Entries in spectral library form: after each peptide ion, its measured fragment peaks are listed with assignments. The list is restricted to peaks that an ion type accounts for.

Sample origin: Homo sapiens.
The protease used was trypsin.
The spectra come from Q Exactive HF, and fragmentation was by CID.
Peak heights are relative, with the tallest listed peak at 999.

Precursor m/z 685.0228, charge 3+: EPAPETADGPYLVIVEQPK
147.113 : 51 (y1) / 185.165 : 421 (int LV-CO) / 209.092 : 42 (b2-H2O) / 213.160 : 424 (int LV) / 226.155 : 124 (y2-H2O) / 227.103 : 215 (b2) / 229.118 : 108 (int VE) / 233.128 : 196 (int PY-CO) /
240.098 : 62 (int EQ-H2O) / 244.166 : 964 (y2) / 258.109 : 103 (int EQ) / 261.124 : 55 (int PY) / 310.140 : 48 (int PET-H2O) / 312.228 : 42 (int VIV) / 328.150 : 149 (int PET) / 342.203 : 105 (int IVE) /
354.214 : 262 (y3-H2O) / 355.198 : 325 (y3-NH3) / 357.177 : 217 (int VEQ) / 372.224 : 153 (y3) / 374.207 : 38 (int PYL) / 399.188 : 110 (int APET) / 441.272 : 45 (int VIVE) / 470.262 : 61 (int IVEQ) /
483.255 : 56 (y4-H2O) / 501.267 : 387 (y4) / 506.225 : 195 (b5-H2O) / 514.214 : 208 (int PETAD) / 571.237 : 156 (int PETADG) / 600.335 : 974 (y5) / 607.272 : 62 (b6-H2O) / 696.319 : 43 (b7) /
713.419 : 999 (y6) / 793.336 : 47 (b8-H2O) / 812.488 : 576 (y7) / 850.357 : 174 (b9-H2O) / 868.370 : 723 (b9) / 925.572 : 154 (y8) / 1088.635 : 38 (y9) / 1110.471 : 148 (b11-H2O) /
1128.486 : 411 (b11) / 1241.569 : 119 (b12)
How sure: very high